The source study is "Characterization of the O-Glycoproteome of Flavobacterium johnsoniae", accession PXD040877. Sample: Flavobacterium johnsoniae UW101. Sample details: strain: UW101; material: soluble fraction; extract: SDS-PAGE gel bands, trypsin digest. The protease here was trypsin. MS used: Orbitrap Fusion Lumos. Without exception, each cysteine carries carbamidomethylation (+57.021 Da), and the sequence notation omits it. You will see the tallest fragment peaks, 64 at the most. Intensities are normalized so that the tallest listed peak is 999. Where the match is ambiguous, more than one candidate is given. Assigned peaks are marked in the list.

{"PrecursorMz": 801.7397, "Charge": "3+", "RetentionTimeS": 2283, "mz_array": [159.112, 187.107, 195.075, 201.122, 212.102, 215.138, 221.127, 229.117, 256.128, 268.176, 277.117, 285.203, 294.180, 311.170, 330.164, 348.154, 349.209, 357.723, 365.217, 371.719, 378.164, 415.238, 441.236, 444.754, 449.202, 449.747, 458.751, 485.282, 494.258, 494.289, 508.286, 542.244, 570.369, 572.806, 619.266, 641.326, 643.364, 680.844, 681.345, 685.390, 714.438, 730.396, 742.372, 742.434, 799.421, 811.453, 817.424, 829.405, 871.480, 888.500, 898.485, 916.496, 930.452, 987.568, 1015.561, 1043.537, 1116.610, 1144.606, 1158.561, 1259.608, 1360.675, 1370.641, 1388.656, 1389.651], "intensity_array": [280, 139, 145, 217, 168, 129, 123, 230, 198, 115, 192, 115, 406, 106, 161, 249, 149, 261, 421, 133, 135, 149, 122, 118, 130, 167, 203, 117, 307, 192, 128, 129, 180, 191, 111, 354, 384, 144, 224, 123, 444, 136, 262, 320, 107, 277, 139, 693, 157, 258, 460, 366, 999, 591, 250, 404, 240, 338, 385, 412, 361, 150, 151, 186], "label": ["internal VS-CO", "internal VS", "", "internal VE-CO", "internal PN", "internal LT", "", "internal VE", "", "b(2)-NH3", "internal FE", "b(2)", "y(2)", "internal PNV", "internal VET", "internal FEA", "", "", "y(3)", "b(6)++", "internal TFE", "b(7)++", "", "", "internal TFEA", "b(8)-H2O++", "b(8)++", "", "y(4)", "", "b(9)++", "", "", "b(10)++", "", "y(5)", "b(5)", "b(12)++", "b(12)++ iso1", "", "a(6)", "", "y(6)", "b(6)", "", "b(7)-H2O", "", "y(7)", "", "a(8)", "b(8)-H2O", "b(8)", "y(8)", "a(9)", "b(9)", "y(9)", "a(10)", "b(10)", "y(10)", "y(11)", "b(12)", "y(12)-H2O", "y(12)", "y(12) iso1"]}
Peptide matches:
1. KRFPNVSSVETDLTSTFEAFK 99%
Formula: C108H167N27O35
Precursor error: -6.0 ppm
Explained intensity: 84%
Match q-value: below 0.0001
Protein: NH(3)-dependent NAD(+) synthetase (Fjoh_1792, A5FJ01)
Position in protein: 82-102
Organism: Flavobacterium johnsoniae